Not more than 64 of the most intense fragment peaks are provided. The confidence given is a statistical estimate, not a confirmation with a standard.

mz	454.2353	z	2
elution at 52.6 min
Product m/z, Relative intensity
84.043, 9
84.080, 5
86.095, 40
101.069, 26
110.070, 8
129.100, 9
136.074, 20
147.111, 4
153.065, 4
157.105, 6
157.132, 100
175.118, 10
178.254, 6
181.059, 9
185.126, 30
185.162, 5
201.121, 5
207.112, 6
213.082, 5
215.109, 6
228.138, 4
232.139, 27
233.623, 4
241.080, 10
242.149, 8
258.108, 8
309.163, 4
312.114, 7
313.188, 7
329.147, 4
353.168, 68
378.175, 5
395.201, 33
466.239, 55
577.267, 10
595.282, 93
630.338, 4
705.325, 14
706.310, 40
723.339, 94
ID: ALQEAYGR (confidence 0.99)
Mods: none; Explained intensity: 86%; Bond coverage: 6 of 7; Precursor neutral mass: 906.456 Da; Order not fixed by the main ion series: A1-L2
Fragment ions:
- E-H2O immonium, 84.043
- L/I immonium, 86.095
- Q immonium, 101.069
- Y immonium, 136.074
- a_2, 157.132
- y_1, 175.118
- b_2, 185.126
- y_2, 232.139
- y_4++, 233.623
- internal-LQ, 242.149
- internal-QE, 258.108
- b_3, 313.188
- y_6-H2O++, 353.168
- y_3-NH3, 378.175
- y_3, 395.201
- y_4, 466.239
- y_5-H2O, 577.267
- y_5, 595.282
- y_6-H2O, 705.325
- y_6-NH3, 706.310
- y_6, 723.339

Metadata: Experimental condition: organism: Saccharomyces cerevisiae. The sample was digested using trypsin. Fragment ions were generated by HCD.